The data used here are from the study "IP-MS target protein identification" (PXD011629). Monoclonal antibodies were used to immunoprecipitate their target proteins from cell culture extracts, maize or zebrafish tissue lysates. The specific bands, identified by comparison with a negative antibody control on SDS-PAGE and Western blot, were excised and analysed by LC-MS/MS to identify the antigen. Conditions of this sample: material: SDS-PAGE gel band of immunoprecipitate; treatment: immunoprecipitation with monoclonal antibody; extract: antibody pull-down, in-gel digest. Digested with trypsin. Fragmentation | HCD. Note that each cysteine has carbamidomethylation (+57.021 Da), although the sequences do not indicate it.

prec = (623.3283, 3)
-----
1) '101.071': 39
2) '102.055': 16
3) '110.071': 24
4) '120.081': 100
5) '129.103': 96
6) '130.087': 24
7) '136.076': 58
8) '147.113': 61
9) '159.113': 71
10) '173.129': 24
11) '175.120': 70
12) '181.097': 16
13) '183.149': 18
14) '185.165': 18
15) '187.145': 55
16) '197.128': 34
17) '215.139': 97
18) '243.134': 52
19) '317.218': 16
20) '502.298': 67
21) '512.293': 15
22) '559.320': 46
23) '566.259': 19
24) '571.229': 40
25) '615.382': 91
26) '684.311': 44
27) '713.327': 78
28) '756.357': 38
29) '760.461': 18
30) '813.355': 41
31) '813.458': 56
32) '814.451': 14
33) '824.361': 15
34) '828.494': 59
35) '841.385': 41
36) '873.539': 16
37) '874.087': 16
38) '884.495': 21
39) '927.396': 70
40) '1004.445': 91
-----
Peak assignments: 147.113 y1+, 317.218 y3+, 159.113 y3++, 502.298 y5+, 615.382 y6+, 828.494 y8+, 571.229 b5+, 684.311 b6+, 813.355 b7+, 927.396 b8+, 129.103 y1-H2O+, 130.087 y1-NH3+, 101.071 imm(Q), 102.055 imm(E), 110.071 imm(H)
Peptide candidates: {"M(+15.99)THNALENINVIGQGLK": 0.99}
Modifications: oxidation on M1 | Monoisotopic mass: 1866.9622 Da | Mass error: +0.5 ppm | Share of listed intensity explained: 43% | Residues whose order the peaks leave open: M1-A5, N10-V11, G13-Q14, G15-L16